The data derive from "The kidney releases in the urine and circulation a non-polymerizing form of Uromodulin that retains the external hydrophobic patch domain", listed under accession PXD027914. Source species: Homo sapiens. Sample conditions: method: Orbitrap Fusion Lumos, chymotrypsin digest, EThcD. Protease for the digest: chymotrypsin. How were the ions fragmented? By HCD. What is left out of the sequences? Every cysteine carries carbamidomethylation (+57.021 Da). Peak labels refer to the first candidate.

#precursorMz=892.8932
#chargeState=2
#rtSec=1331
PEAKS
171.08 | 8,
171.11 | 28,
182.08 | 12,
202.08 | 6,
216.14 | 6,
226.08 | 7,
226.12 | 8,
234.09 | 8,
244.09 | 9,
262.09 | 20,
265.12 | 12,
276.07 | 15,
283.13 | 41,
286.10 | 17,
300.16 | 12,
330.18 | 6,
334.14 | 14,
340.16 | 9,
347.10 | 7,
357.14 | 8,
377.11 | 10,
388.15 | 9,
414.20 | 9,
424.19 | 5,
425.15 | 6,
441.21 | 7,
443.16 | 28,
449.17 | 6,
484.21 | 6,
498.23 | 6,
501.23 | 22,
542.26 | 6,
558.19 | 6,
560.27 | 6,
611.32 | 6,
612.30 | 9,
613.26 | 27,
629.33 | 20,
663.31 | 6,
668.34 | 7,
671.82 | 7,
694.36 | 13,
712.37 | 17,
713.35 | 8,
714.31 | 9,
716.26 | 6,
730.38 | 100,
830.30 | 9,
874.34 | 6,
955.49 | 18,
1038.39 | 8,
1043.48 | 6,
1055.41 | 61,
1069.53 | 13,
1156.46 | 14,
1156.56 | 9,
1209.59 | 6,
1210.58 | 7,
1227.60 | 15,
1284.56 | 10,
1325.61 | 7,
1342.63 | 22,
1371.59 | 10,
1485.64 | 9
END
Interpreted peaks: 182.08 is y(1), 283.13 is y(2), 443.16 is y(3), 558.19 is y(4), 716.26 is y(6), 830.30 is y(7), 1055.41 is y(9), 1156.46 is y(10), 1284.56 is y(11), 1371.59 is y(12), 1485.64 is y(13), 171.11 is b(2), 300.16 is b(3), 414.20 is b(4), 501.23 is b(5), 629.33 is b(6), 730.38 is b(7), 955.49 is b(9), 1069.53 is b(10), 1156.56 is b(11), 1227.60 is b(12), 1342.63 is b(13), 671.82 is b(13)++, 265.12 is y(2)-H2O, 425.15 is y(3)-H2O, 1038.39 is y(9)-NH3, 484.21 is b(5)-NH3, 611.32 is b(6)-H2O, 612.30 is b(6)-NH3, 712.37 is b(7)-H2O, 713.35 is b(7)-NH3, 1209.59 is b(12)-H2O, 1210.58 is b(12)-NH3, 1325.61 is b(13)-NH3, 663.31 is b(13)-NH3++, 202.08 is internal NS, 216.14 is internal SK, 226.08 is internal EN-H2O, 226.12 is internal PQ, 234.09 is internal CT-CO, 244.09 is internal EN, 262.09 is internal CT, 276.07 is internal DC, 330.18 is internal NSK, 340.16 is internal PQN, 347.10 is internal ADC, 377.11 is internal DCT, 388.15 is internal NSAD, 441.21 is internal TPQN, 498.23 is internal PQNSA, 613.26 is internal PQNSAD
Rank 1: GIENSKTPQNSADCTY - 99%
PTMs: only the fixed ones
Elemental formula: C72H113N21O30S
Calculated monoisotopic mass: 1783.7683 Da
Precursor error: +2.0 ppm
Neutral mass: 1783.772 Da
Stretches of unproven order: G1-I2, P8-Q9